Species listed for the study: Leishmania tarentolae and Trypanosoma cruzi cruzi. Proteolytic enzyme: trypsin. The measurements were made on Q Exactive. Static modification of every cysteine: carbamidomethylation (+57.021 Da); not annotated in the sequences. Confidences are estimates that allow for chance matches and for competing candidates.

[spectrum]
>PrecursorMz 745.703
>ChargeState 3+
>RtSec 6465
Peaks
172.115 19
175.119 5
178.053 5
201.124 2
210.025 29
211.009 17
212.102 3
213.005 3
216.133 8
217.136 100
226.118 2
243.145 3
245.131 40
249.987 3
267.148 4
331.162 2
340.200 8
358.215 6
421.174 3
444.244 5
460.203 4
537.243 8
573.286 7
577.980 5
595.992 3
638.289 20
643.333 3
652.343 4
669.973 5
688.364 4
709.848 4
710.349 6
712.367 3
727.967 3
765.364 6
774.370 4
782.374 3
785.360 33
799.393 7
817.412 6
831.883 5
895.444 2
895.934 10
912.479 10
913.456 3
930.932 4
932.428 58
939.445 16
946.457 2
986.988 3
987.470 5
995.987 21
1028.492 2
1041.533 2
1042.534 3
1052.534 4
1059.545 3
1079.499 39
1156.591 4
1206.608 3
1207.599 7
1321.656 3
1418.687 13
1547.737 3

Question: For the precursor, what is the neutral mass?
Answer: 2234.087 Da, which is the difference m/z − 1.00728 multiplied by 3.

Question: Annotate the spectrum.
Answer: y1 +R at 175.119, y4 +CTT at 537.243, y5 +T at 638.289, y6 +F at 785.360, y7 +F at 932.428, y8 +F at 1079.499, y9 +K at 1207.599, y11 +PN at 1418.687, y11++ at 709.848, y12 +E at 1547.737, y12++ at 774.370, y13++ +D at 831.883, y14++ +K at 895.934, y15++ +S at 939.445, y16++ +L at 995.987, y17++ +I at 1052.534, b2 +MI at 245.131, b3 +L at 358.215, b6 +SKD at 688.364, b7 +E at 817.412, b10 +PNK at 1156.591, b11++ +F at 652.343, y12-H2O++ at 765.364, y15-NH3++ at 930.932, y16-H2O++ at 986.988, y16-NH3++ at 987.470, b11-H2O++ at 643.333, a2 at 217.136, internal-LS at 201.124, internal-PN at 212.102, internal-SK at 216.133, internal-NK at 243.145, internal-SKD at 331.162, internal-PNK at 340.200, internal-LSKD at 444.244, internal-SKDE at 460.203, y11++ M+1 at 710.349

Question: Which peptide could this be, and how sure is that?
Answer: MILSKDEPNKFFFTCTTR
P(correct): 0.99

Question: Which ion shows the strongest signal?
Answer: At m/z 217.136 the ion is a2, which denotes the first 2 residues (MI), charge 1+, minus CO.

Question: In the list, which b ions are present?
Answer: b2, b3, b6, b7, b10 and b11.

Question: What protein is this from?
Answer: Small ribosomal subunit protein mS29 (C3747_202g20, A0A2V2VYK7, Trypanosoma cruzi), residues 342 to 359 (other genes whose proteins hold it: 2).